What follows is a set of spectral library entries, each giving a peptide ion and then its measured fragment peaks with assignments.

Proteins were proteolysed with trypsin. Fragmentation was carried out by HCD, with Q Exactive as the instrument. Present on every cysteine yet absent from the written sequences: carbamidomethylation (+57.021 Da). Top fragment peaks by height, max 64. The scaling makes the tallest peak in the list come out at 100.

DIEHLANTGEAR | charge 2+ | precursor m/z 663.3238
```text
	101.071 | 9%
	102.055 | 12% immonium E
	110.072 | 46% immonium H
	120.081 | 28%
	129.102 | 27%
	136.076 | 19%
	143.118 | 15%
	145.097 | 10%
	147.113 | 9%
	148.060 | 9%
	157.134 | 12% internal LA-CO
	173.092 | 9%
	175.119 | 34% y1
	177.102 | 14%
	180.102 | 21%
	185.129 | 21% internal LA
	201.123 | 42% a2
	229.117 | 27% b2
	246.156 | 29% y2
	249.098 | 10% internal EH-H2O
	251.150 | 13% internal HL
	256.202 | 16%
	261.127 | 23%
	266.125 | 12%
	267.108 | 12% internal EH
	276.171 | 16%
	284.197 | 17%
	467.225 | 13% b9-H2O^2+
	476.752 | 21%
	484.749 | 78% y9^2+
	495.219 | 52% b4
	511.269 | 15%
	533.285 | 20%
	540.270 | 10% y10-H2O^2+
	549.270 | 25% y10^2+
	555.354 | 10%
	556.355 | 15%
	575.332 | 14%
	580.306 | 10% a5
	605.818 | 9% y11^2+
	606.817 | 15%
	608.304 | 29% b5
	631.354 | 71%
	639.331 | 19%
	647.309 | 28% y6
	654.336 | 13%
	654.821 | 27%
	679.336 | 14% b6
	687.377 | 100%
	718.347 | 95% y7
	768.464 | 8%
	769.470 | 12%
	801.446 | 43%
	815.434 | 40%
	831.431 | 67% y8
	887.438 | 10%
	952.494 | 24%
	968.492 | 27% y9
	969.481 | 10%
	1021.477 | 15%
	1041.557 | 15%
	1065.583 | 15%
	1080.513 | 11%
	1097.532 | 12% y10
```
Probability correct: 0.99